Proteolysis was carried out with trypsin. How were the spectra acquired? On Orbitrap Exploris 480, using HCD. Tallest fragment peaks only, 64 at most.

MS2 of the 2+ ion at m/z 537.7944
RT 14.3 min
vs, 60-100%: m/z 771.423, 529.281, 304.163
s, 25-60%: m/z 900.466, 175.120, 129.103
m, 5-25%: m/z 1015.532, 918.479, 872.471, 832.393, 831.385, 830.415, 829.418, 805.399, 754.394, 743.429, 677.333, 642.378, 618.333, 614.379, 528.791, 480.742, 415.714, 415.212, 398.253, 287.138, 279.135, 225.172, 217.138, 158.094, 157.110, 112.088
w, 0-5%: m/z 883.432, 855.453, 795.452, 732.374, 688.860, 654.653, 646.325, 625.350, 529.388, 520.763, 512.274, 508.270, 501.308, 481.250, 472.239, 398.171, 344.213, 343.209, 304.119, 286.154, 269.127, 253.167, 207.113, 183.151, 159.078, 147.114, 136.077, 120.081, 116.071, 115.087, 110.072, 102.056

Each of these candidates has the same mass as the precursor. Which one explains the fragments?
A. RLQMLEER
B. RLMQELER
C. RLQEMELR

A; RLQMLEER.

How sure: 99%
Identified fragments: 175.120 = y_1, 304.163 = y_2, 677.333 = y_5, 805.399 = y_6, 918.479 = y_7, 398.253 = b_3, 642.378 = b_5, 771.423 = b_6, 900.466 = b_7, 157.110 = y_1-H2O, 158.094 = y_1-NH3, 286.154 = y_2-H2O, 287.138 = y_2-NH3, 253.167 = b_2-NH3, 512.274 = b_4-NH3, 625.350 = b_5-NH3, 754.394 = b_6-NH3, 883.432 = b_7-NH3, 743.429 = a_6, 872.471 = a_7, 528.791 = prec-H2O²⁺, 529.281 = prec-NH3²⁺, 102.056 = immonium E, 112.088 = immonium R-NH3